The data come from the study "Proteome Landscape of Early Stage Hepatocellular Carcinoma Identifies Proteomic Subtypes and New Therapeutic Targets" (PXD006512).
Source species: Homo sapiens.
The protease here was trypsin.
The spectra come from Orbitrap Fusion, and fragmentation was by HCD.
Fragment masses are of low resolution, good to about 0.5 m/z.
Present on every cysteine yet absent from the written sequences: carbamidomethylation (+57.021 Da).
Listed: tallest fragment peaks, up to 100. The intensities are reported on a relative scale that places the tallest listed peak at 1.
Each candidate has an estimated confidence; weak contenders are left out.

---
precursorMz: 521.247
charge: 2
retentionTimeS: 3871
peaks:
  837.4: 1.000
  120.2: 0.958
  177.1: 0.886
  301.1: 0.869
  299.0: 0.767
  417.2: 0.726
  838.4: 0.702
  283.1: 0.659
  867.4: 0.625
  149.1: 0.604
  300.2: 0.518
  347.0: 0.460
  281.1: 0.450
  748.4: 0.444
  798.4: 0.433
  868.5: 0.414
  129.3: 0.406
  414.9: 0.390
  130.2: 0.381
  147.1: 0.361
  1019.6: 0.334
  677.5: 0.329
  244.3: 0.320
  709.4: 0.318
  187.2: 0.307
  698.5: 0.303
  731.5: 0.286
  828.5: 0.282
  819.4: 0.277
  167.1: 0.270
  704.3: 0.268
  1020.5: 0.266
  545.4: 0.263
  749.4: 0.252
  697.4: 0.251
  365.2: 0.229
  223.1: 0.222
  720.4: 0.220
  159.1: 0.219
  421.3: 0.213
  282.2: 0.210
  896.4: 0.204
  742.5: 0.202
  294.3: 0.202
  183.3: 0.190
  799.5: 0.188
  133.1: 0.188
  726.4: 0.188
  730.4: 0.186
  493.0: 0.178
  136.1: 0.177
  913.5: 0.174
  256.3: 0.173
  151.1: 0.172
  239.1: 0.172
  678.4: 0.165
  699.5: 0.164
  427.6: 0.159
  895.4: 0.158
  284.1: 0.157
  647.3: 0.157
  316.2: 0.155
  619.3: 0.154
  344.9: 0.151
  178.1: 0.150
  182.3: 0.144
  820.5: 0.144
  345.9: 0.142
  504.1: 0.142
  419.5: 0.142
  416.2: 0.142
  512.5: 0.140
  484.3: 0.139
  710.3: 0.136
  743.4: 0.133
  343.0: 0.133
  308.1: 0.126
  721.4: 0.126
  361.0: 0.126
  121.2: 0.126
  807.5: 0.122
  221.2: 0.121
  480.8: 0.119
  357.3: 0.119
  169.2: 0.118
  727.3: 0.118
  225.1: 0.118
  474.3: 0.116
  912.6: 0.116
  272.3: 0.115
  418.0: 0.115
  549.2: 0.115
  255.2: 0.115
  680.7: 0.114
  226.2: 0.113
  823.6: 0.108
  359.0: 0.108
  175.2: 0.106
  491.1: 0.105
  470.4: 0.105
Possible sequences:
  QCLQFAM[Oxidation]K 90%
Formula: C44H72N12O13S2 | Calculated monoisotopic mass: 1040.4783 Da | Matched intensity: 13% | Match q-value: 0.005 | Source protein: Methyl-CpG-binding domain protein 1 (MBD1, Q9UIS9) | Species: Homo sapiens | Neutral mass: 1040.479 Da | Stretches of unproven order: C2-F5
Peak assignments: [(147.1, "y1"), (294.3, "y2"), (365.2, "y3"), (913.5, "y7"), (677.5, "b5"), (748.4, "b6"), (895.4, "b7"), (730.4, "b6-H2O"), (120.2, "imm F"), (678.4, "b5 isotope"), (749.4, "b6 isotope")]